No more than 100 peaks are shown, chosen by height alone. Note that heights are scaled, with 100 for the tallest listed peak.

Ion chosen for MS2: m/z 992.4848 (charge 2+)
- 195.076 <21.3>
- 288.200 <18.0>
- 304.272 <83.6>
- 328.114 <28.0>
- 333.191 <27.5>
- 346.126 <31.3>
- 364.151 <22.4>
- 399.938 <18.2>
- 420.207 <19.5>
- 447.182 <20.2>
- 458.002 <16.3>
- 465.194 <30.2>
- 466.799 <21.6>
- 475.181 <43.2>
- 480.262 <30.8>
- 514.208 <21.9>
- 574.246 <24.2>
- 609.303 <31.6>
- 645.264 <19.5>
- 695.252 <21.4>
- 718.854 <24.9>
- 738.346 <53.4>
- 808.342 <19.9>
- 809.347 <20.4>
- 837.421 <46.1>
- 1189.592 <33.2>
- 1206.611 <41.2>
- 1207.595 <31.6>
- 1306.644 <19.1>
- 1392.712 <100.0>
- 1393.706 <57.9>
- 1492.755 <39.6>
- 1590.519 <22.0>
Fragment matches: 328.114 -> b3-H2O | 333.191 -> y2 | 346.126 -> b3 | 364.151 -> internal TDF | 475.181 -> b4-H2O | 480.262 -> y3 | 574.246 -> b5-H2O | 609.303 -> y4 | 738.346 -> y5 | 837.421 -> y6 | 1189.592 -> y9-NH3 | 1206.611 -> y9 | 1392.712 -> y11 | 1393.706 -> y11 iso1
Putative peptide: ETDFVSVQQIVEEFWK
Confidence in the match: 99%
Mods: none | Elemental formula: C92H134N20O29 | Matched intensity: 54% | Backbone bonds with an ion: 8 of 15 | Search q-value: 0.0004 | Protein: Glucosephosphate-mutase GPM1 (TGGT1_285980B, S7UP20) | Neutral mass: 1982.955 Da | Stretches of unproven order: E1-D3, F4-V5, S6-V7, Q8-I10, W15-K16

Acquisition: Sample origin: Toxoplasma gondii GT1. Experimental condition: material: tachyzoites. Digestion of the proteins employed trypsin. Acquisition was done on Q Exactive.